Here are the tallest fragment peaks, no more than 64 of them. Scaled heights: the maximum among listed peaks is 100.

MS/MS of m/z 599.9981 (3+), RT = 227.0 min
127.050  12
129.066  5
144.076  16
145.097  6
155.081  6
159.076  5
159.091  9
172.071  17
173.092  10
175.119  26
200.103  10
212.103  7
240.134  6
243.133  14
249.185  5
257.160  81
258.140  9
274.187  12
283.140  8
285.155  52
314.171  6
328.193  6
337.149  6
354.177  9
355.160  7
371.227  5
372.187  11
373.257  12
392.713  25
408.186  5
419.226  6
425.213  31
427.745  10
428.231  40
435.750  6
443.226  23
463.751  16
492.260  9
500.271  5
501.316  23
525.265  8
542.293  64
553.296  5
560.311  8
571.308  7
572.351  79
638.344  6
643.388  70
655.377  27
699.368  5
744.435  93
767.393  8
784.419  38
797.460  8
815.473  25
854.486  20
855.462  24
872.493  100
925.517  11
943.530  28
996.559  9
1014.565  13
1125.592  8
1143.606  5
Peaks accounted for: y1 +R 175.12 | y2 +V 274.19 | y3 +V 373.26 | y4 +Q 501.32 | y5 +A 572.35 | y6 +A 643.39 | y7 +T 744.44 | y8 +A 815.47 | y9 +G 872.49 | y10 +A 943.53 | y11 +A 1014.57 | y12 +E 1143.61 | b1 +(cam)-N 172.07 | b2 +L 285.16 | b3 +S 372.19 | b4 +A 443.23 | b5 +V 542.29 | b6 +L 655.38 | b7 +E 784.42 | b8 +A 855.46 | y8-H2O 797.46 | y9-H2O 854.49 | y9-H2O++ 427.75 | y10-H2O 925.52 | y10-NH3++ 463.75 | y11-H2O 996.56 | y12-H2O 1125.59 | b3-H2O 354.18 | b3-NH3 355.16 | b4-H2O 425.21 | b5-NH3 525.27 | b6-NH3 638.34 | b7-NH3 767.39 | a1 144.08 | a2 257.16 | internal-AG 129.07 | internal-AT-CO 145.10 | internal-AT-H2O 155.08 | internal-SA 159.08 | internal-AT 173.09 | internal-AQ 200.10 | internal-LE 243.13 | internal-LEA 314.17 | internal-LSAV 371.23
Shortlist:
1. (cam)-NLSAVLEAAGATAAQVVR (60%)

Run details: The sample: organism: Synechococcus; treatment: uninfected. Cleavage enzyme: trypsin. Instrument: Q Exactive, HCD.